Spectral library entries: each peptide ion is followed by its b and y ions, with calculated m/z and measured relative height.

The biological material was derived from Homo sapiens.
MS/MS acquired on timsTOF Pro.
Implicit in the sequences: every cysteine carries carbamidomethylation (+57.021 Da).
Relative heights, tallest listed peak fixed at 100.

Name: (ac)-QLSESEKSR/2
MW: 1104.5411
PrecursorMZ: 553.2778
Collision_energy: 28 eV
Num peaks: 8
284.160 62 b2
371.193 25 b3
500.235 43 b4
519.289 38 y4
587.267 36 b5
606.321 54 y5
822.395 100 y7
935.479 39 y8

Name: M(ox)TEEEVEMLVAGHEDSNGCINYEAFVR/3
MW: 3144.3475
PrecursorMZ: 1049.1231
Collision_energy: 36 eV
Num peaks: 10
378.133 40 b3
492.293 33 y4
507.176 100 b4
671.814 44 y11(2+)
735.287 44 b6
801.345 66 b14(2+)
864.329 33 b7
898.442 26 y7
1206.041 26 y21(2+)
1228.578 33 y10

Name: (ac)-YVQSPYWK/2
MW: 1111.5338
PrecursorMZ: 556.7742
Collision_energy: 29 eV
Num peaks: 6
333.192 100 y2
496.255 54 y3
520.240 42 b4
617.293 83 b5
780.356 13 b6
966.436 29 b7

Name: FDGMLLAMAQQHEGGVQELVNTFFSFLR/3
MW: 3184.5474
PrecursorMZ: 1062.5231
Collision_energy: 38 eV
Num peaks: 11
522.303 47 y4
564.249 44 b5
748.370 55 b7
750.896 69 y12(2+)
879.410 96 b8
917.488 23 y7
1028.485 65 b19(2+)
1031.531 30 y8
1078.506 100 b10
1185.564 67 b22(2+)
1255.118 7 y22(2+)

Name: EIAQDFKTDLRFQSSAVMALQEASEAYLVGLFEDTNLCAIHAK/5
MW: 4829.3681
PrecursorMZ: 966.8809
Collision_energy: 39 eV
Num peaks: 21
636.306 75 y11(2+)
699.361 28 y6
794.893 51 y14(2+)
812.445 79 y7
832.420 100 b7
844.427 82 y15(2+)
900.969 65 y16(2+)
919.458 54 b16(2+)
968.992 96 b17(2+)
982.501 80 y17(2+)
1018.020 58 y18(2+)
1034.512 29 b18(2+)
1048.495 31 b9
1070.031 83 b19(2+)
1082.541 57 y19(2+)
1126.057 42 y20(2+)
1126.573 73 b20(2+)
1161.575 42 y21(2+)
1161.579 34 b10
1271.605 26 y11
1290.126 28 y23(2+)

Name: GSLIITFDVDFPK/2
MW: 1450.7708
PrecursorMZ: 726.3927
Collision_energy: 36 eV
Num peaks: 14
244.166 50 y2
258.145 79 b3
371.229 62 b4
391.234 61 y3
484.313 35 b5
506.261 100 y4
585.361 75 b6
605.329 71 y5
720.356 79 y6
847.456 51 b8
867.425 41 y7
968.472 99 y8
1081.556 63 y9
1194.641 28 y10

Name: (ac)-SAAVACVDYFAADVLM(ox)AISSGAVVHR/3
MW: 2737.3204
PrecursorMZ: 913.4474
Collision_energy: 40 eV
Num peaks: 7
272.124 61 b3
371.193 50 b4
411.246 100 y3
442.230 51 b5
1019.507 66 y19(2+)
1069.041 95 y20(2+)
1184.575 72 y22(2+)

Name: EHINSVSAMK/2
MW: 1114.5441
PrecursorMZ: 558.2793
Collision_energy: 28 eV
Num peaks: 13
267.109 100 b2
349.190 39 y3
380.193 18 b3
436.222 44 y4
494.236 27 b4
535.291 23 y5
622.323 38 y6
680.336 21 b6
736.366 41 y7
767.368 34 b7
838.405 28 b8
849.450 54 y8
969.446 19 b9

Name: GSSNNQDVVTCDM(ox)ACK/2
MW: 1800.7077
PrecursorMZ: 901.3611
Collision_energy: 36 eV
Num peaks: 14
307.143 47 y2
378.181 42 y3
460.179 51 b5
525.216 33 y4
588.237 75 b6
640.243 31 y5
703.264 24 b7
800.274 14 y6
802.333 45 b8
901.321 63 y7
901.401 100 b9
1000.390 78 y8
1002.449 56 b10
1099.458 42 y9